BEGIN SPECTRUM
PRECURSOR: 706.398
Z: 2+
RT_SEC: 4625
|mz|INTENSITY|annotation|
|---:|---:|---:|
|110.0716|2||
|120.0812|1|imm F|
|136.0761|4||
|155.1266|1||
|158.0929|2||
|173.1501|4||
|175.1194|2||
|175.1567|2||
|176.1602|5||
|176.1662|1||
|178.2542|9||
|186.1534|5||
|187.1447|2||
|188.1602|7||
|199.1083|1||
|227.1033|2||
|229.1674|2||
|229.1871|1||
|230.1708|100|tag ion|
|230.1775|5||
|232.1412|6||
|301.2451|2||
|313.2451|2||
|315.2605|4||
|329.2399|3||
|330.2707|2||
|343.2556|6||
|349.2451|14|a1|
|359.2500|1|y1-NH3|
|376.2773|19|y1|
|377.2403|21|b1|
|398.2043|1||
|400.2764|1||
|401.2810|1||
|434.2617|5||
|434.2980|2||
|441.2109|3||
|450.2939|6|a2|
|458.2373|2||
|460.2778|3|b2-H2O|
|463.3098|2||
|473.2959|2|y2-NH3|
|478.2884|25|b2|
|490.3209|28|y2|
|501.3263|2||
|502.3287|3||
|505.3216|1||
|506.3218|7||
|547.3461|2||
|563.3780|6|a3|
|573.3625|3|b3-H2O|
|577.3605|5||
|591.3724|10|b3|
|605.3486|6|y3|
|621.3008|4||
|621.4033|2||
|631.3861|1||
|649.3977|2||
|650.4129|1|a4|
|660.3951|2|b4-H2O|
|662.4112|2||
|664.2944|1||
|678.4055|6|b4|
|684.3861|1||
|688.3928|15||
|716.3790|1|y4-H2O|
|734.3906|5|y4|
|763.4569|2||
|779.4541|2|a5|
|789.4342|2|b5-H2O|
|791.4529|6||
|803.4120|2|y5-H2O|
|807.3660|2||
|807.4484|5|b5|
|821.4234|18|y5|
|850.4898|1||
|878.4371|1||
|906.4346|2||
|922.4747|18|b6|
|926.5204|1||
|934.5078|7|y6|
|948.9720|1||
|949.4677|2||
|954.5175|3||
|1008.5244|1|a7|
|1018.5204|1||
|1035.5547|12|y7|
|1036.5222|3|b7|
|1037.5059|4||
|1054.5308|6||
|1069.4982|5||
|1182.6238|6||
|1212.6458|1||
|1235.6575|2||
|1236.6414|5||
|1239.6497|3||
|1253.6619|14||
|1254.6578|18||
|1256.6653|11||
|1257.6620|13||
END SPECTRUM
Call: (tmt)-FTISEDNK(tmt) [99%]
Calculated monoisotopic mass: 1410.7760 Da; Matched intensity: 56%; Bond coverage: 7 of 7; Protein match: Pyruvate formate-lyase (Dhaf_1246, B8G188); Protein's organism: Desulfitobacterium hafniense; Order not shown by the fragments: none
Looks chimeric with: (tmt)-IYVGEYPEGR, charge 2, m/z 706.38; its peaks: 175.1194 -> y1 | 232.1412 -> y2 | 458.2373 -> y4 | 506.3218 -> b2 | 621.3008 -> y5 | 662.4112 -> b4 | 791.4529 -> b5 | 807.3660 -> y7 | 906.4346 -> y8 | 954.5175 -> b6 | 1069.4982 -> y9

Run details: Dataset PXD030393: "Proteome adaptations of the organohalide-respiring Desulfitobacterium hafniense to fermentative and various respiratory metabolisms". The material is from Desulfitobacterium hafniense DCB-2. Recorded for this sample: strain: DCB-2; material: cells; extract: OFF-Gel peptide fraction; fraction: 02. The enzyme used for digestion was trypsin. The spectra come from Orbitrap Fusion Lumos, and fragmentation was by HCD.